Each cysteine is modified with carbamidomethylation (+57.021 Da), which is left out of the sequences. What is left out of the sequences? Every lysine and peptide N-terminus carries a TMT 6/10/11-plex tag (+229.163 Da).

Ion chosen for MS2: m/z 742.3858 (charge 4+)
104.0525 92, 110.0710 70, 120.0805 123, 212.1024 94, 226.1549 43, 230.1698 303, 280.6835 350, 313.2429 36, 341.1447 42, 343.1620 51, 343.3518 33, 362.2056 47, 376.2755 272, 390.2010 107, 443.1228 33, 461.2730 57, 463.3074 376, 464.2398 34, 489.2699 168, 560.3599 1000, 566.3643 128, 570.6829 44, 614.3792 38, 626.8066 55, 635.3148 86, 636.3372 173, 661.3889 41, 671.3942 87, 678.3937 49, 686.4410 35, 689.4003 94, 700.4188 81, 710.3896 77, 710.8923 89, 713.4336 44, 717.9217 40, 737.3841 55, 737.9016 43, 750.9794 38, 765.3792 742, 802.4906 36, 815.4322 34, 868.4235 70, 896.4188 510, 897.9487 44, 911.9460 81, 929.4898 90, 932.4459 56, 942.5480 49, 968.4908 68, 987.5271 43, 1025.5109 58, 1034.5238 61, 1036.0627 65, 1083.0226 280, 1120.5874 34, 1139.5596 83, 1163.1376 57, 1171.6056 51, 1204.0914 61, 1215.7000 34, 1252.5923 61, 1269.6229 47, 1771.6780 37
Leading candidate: CVFEMPNENDKLNDLEPSK (prob. 99%)
Modifications: only the fixed ones; Calculated mass: 2965.5134 Da; Precursor mass error: +0.2 ppm; Intensity explained: 77%; Backbone bonds with an ion: 14 of 18; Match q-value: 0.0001; Source protein: Vesicle-associated membrane protein-associated protein A (VAPA, A0ABI7WAU4); Position in protein: 128-146; Observed mass: 2965.514 Da; Stretches of unproven order: N7-K11
Interpreted peaks:
104.0525 92 <imm(M)>, 110.0710 70 <?>, 120.0805 123 <imm(F)>, 212.1024 94 <internal PN>, 226.1549 43 <?>, 230.1698 303 <tag ion>, 280.6835 350 <y3^2+>, 313.2429 36 <?>, 341.1447 42 <internal PNE>, 343.1620 51 <internal LND>, 343.3518 33 <?>, 362.2056 47 <a1>, 376.2755 272 <y1>, 390.2010 107 <b1>, 443.1228 33 <?>, 461.2730 57 <a2>, 463.3074 376 <y2>, 464.2398 34 <?>, 489.2699 168 <b2>, 560.3599 1000 <y3>, 566.3643 128 <?>, 570.6829 44 <?>, 614.3792 38 <?>, 626.8066 55 <?>, 635.3148 86 <?>, 636.3372 173 <b3>, 661.3889 41 <?>, 671.3942 87 <y4-H2O>, 678.3937 49 <?>, 686.4410 35 <?>, 689.4003 94 <y4>, 700.4188 81 <internal NDKL>, 710.3896 77 <?>, 710.8923 89 <?>, 713.4336 44 <?>, 717.9217 40 <?>, 737.3841 55 <a4>, 737.9016 43 <?>, 750.9794 38 <?>, 765.3792 742 <b4>, 802.4906 36 <y5>, 815.4322 34 <?>, 868.4235 70 <a5>, 896.4188 510 <b5>, 897.9487 44 <?>, 911.9460 81 <b11^2+>, 929.4898 90 <?>, 932.4459 56 <?>, 942.5480 49 <?>, 968.4908 68 <b12^2+>, 987.5271 43 <y13^2+>, 1025.5109 58 <b13^2+>, 1034.5238 61 <?>, 1036.0627 65 <y14^2+>, 1083.0226 280 <b14^2+>, 1120.5874 34 <?>, 1139.5596 83 <b15^2+>, 1163.1376 57 <?>, 1171.6056 51 <?>, 1204.0914 61 <b16^2+>, 1215.7000 34 <?>, 1252.5923 61 <?>, 1269.6229 47 <?>, 1771.6780 37 <?>

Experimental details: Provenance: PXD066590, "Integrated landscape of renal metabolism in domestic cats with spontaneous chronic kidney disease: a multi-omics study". Species sampled: Felis catus. Sample conditions: material: kidney medulla. The peptides result from digestion with trypsin. MS used: Orbitrap Fusion Lumos.